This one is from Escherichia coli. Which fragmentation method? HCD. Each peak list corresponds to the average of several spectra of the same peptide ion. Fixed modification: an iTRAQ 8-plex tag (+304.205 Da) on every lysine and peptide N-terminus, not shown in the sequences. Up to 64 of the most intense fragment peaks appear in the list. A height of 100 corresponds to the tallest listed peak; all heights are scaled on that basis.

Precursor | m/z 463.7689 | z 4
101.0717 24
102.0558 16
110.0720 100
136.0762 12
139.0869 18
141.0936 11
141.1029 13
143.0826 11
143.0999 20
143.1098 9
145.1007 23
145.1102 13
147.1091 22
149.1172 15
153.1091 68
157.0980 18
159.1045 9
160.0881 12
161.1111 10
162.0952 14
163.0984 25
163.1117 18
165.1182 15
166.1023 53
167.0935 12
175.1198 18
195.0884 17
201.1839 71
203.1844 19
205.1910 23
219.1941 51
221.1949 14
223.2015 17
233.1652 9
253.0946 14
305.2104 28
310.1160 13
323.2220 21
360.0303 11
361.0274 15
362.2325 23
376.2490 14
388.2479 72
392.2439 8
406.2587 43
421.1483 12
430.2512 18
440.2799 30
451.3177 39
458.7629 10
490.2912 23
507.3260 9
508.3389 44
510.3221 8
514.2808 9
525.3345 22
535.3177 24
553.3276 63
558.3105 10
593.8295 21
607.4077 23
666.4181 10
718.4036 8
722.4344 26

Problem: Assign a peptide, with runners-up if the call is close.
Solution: TFIAAQGHDVGK
Assignment confidence: 0.99

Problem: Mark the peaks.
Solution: 101.07 = imm(Q); 110.07 = imm(H); 305.21 = tag ion; 310.12 = int(GHD); 406.26 = b1; 430.25 = y5 2+; 451.32 = y1; 458.76 = y6 2+; 508.34 = y2; 514.28 = y7-NH3 2+; 525.33 = a2; 535.32 = b2-H2O; 553.33 = b2; 558.31 = y8 2+; 593.83 = y9 2+; 607.41 = y3; 666.42 = b3; 722.43 = y4

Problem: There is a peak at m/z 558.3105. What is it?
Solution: The ion y8 2+ gives the peak at m/z 558.3105; it corresponds to the last 8 residues (AQGHDVGK), charge 2+.